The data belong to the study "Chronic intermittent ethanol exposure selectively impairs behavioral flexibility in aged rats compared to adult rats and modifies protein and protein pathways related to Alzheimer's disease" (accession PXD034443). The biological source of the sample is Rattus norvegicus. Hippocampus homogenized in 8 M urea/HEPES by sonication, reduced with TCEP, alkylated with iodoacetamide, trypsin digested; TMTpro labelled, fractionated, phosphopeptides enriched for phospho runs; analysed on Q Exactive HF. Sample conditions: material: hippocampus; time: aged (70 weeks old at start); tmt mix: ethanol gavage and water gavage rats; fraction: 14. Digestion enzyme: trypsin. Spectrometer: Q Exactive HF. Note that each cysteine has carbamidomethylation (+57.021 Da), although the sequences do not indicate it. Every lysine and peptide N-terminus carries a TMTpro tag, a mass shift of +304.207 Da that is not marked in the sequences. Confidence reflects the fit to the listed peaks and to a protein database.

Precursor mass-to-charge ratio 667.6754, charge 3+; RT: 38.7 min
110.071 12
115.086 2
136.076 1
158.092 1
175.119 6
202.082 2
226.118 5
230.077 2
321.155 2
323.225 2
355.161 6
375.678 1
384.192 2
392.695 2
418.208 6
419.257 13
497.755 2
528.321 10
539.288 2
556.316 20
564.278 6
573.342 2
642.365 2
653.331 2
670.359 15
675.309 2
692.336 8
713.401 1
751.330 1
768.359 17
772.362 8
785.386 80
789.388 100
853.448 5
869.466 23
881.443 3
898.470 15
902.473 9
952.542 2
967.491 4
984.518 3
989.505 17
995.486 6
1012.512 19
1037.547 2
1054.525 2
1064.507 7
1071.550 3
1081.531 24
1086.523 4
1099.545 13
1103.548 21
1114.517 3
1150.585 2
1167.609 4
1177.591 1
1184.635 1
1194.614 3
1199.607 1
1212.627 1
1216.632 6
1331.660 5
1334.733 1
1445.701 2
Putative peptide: NHNDLNSLPQEPYR [0.99]
Modifications: only the fixed ones; Precursor error: +0.4 ppm; Intensity explained: 88%; Backbone bonds with an ion: 11 of 13; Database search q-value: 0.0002; Protein's organism: Rattus norvegicus; Observed mass: 2000.004 Da
Peak identities:
ion	m/z
y1	175.119
y4	564.278
y5	692.336
y6	789.388
y7	902.473
y8	989.505
y9	1103.548
y10	1216.632
y11	1331.660
y12	1445.701
b1	419.257
b2	556.316
b3	670.359
b4	785.386
b5	898.470
b6	1012.512
b7	1099.545
b8	1212.627
y1-17	158.092
y2-17	321.155
y3-17	418.208
y5-17	675.309
y6-17	772.362
y9-17	1086.523
y10-17	1199.607
b2-17	539.288
b3-17	653.331
b4-17	768.359
b4-18(2+)	384.192
b5-17	881.443
b6-17	995.486
b6-18(2+)	497.755
b7-18	1081.531
b8-18	1194.614
a2	528.321
a3	642.365
a6	984.518
a7	1071.550
a8	1184.635
int(NS)	202.082
int(PQ)	226.118
int(ND)	230.077
int(PQE)	355.161
H immonium	110.071
Y immonium	136.076